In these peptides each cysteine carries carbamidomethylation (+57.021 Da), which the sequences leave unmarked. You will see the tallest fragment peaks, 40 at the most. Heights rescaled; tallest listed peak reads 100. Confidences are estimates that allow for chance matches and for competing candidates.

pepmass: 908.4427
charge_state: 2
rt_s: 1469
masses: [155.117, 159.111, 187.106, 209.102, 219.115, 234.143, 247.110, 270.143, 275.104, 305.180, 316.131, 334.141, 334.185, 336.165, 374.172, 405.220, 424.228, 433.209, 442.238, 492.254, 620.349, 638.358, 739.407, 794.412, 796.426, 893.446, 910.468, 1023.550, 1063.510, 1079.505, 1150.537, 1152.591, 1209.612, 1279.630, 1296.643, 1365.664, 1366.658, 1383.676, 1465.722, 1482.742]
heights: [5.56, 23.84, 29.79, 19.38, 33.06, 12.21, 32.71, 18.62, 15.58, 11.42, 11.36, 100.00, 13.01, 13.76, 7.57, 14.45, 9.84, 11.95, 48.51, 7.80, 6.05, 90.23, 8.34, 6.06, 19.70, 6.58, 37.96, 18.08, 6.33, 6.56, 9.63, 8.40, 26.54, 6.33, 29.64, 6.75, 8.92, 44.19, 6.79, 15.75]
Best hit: SVM(ox)VSSGEINGTPVHASK (secure, 99%)
Modified residues: oxidation on M3
Chemical formula: C75H126N22O28S
Matched intensity: 91%
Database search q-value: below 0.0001
Stretches of unproven order: S1-V2, P13-V14, S17-K18
Peak identities:
- a2, 159.111
- b2, 187.106
- int. HA, 209.102
- int. VM(ox)-CO, 219.115
- y2, 234.143
- int. VM(ox), 247.110
- b3-CH4SO, 270.143
- y3, 305.180
- b3-H2O, 316.131
- b3, 334.141
- int. PVH, 334.185
- int. PVHA, 405.220
- y4-H2O, 424.228
- b4, 433.209
- y4, 442.238
- int. PVHAS, 492.254
- y6-H2O, 620.349
- y6, 638.358
- y7, 739.407
- y8, 796.426
- y9-NH3, 893.446
- y9, 910.468
- y10, 1023.550
- y11, 1152.591
- y12, 1209.612
- y13-NH3, 1279.630
- y13, 1296.643
- y14-H2O, 1365.664
- y14-NH3, 1366.658
- y14, 1383.676
- y15-NH3, 1465.722
- y15, 1482.742

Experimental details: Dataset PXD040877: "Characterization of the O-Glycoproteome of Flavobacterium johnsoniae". The analysed material came from Flavobacterium johnsoniae UW101. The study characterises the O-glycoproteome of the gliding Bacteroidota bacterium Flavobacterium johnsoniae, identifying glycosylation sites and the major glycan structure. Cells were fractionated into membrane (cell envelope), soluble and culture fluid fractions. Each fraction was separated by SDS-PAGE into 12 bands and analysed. For digestion, trypsin was used. Acquisition instrument: Orbitrap Fusion Lumos.